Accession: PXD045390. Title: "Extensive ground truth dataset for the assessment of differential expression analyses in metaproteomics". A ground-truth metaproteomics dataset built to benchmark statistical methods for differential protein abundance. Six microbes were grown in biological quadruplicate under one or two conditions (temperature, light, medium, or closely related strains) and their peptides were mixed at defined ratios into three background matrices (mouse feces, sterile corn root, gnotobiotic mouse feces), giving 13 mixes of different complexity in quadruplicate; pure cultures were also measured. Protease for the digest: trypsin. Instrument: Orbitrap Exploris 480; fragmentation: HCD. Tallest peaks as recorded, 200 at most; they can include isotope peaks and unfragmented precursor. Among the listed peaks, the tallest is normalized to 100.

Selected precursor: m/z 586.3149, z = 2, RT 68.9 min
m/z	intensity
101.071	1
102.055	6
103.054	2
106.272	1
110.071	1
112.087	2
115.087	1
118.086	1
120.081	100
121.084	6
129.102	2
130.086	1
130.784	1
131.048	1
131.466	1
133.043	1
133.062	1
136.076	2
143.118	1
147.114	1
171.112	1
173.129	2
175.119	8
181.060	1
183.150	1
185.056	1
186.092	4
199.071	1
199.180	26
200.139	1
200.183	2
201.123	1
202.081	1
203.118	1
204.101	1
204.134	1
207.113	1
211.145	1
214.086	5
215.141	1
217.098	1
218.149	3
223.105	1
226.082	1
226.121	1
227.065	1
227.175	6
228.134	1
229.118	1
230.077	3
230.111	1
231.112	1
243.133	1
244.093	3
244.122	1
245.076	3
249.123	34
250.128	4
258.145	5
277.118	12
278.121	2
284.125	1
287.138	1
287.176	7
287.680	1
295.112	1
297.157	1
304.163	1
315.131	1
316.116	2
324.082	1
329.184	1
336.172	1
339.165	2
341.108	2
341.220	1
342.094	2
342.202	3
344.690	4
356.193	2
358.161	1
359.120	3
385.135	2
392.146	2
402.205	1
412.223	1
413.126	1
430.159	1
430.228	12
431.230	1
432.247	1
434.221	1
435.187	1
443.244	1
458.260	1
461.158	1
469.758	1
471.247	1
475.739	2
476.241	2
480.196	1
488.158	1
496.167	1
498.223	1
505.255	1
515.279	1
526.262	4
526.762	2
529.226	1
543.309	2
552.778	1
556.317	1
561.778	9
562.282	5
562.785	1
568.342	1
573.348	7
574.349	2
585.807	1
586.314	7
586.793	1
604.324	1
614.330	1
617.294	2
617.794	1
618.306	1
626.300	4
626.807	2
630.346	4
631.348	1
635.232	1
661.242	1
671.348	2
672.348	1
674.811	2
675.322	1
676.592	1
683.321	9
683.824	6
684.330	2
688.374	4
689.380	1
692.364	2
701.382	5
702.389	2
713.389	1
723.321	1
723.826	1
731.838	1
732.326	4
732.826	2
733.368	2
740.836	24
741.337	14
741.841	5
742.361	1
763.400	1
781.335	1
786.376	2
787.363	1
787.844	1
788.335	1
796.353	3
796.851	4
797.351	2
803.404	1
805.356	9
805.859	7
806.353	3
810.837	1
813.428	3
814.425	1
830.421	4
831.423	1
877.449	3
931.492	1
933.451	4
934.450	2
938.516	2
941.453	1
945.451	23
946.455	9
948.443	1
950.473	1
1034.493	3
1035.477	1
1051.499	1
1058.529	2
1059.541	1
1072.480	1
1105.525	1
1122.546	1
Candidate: LIDEASLPDAK
Confidence in the match: 0.99
Other contenders: none found
PTMs: none
Formula: C51H86N12O19
Theoretical neutral mass: 1170.6132 Da
Precursor mass error: +1.7 ppm
Explained intensity: 22%
Backbone bonds with an ion: 9 of 10
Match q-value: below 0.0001
Stretches of unproven order: P8-D9
Explained peaks: 147.114 y1; 218.149 y2; 430.228 y4; 543.309 y5; 630.346 y6; 701.382 y7; 830.421 y8; 945.451 y9; 1058.529 y10; 227.175 b2; 342.202 b3; 471.247 b4; 129.102 y1-H2O; 130.086 y1-NH3; 200.139 y2-H2O; 201.123 y2-NH3; 199.180 a2; 586.314 parent 2+; 284.125 internal-PDA; 316.116 internal-DEA; 358.161 internal-IDE; 102.055 imm(E); 200.183 a2 isotope; 431.230 y4 isotope; 631.348 y6 isotope; 702.389 y7 isotope; 831.423 y8 isotope; 946.455 y9 isotope; 1059.541 y10 isotope
Probable co-eluting peptide: FEDNEATFDDLRER, charge 3, m/z 586.26; its peaks: 175.119 y1; 277.118 b2; 304.163 y2; 392.146 b3; 573.348 y4; 635.232 b5; 688.374 y5; 803.404 y6; 950.473 y7; 1122.546 y9